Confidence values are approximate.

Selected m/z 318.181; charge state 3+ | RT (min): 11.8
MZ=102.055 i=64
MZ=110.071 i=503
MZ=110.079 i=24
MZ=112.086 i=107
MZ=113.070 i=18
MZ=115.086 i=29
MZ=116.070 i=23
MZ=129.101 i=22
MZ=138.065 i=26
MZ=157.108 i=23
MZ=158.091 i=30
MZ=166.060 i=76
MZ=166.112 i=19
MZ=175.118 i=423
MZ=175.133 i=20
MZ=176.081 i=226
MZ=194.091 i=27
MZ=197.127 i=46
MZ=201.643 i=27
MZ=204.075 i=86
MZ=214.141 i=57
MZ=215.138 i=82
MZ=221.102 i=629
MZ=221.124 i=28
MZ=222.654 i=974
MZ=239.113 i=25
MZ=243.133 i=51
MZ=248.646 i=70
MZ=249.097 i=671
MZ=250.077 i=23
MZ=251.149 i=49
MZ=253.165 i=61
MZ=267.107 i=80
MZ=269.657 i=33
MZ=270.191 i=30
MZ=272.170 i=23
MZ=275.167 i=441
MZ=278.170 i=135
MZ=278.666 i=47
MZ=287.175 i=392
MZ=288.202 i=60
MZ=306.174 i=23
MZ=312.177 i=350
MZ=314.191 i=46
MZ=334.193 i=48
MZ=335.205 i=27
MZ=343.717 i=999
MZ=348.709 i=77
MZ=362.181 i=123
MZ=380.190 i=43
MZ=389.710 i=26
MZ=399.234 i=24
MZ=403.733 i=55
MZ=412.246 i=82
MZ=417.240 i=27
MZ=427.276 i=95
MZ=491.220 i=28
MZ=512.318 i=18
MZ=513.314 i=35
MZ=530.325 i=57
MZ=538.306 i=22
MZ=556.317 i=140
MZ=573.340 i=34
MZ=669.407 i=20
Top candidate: EHIELRR 0.85
Mods: none
Molecular formula: C40H69N15O12
Calculated mass: 951.5250 Da
Intensity explained: 76%
Backbone bonds with an ion: 6 of 6
Marked peaks:
* 343.717 = y5^2+
* 222.654 = y3^2+
* 249.097 = b2-H2O
* 110.071 = H immonium
* 275.167 = y6^3+
* 175.118 = y1
* 287.175 = y4^2+
* 312.177 = prec-H2O^3+
* 556.317 = y4-NH3
* 278.170 = y4-H2O^2+
* 362.181 = b3-H2O
* 112.086 = R-NH3 immonium
* 427.276 = y3-NH3
* 412.246 = y6^2+
* 215.138 = internal IE-CO
* 267.107 = b2
* 102.055 = a1
* 214.141 = y3-NH3^2+
* 403.733 = y6-NH3^2+
* 243.133 = internal IE
* 251.149 = internal HI
* 314.191 = y2-NH3
* 380.190 = b3
* 573.340 = y4
* 158.091 = y1-NH3
* 270.191 = internal LR
* 491.220 = b4-H2O
* 335.205 = y5-NH3^2+
* 389.710 = b6^2+
* 239.113 = a2
* 399.234 = internal ELR
* 157.108 = y1-H2O
* 166.112 = y2^2+
* 512.318 = internal IELR

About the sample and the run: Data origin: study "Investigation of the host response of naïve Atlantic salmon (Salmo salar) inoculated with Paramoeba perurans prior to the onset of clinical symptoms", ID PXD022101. Organism(s): Salmo salar. The sample: material: blood serum. Digest: trypsin. For these measurements the instrument was Q Exactive and fragmentation was done by HCD.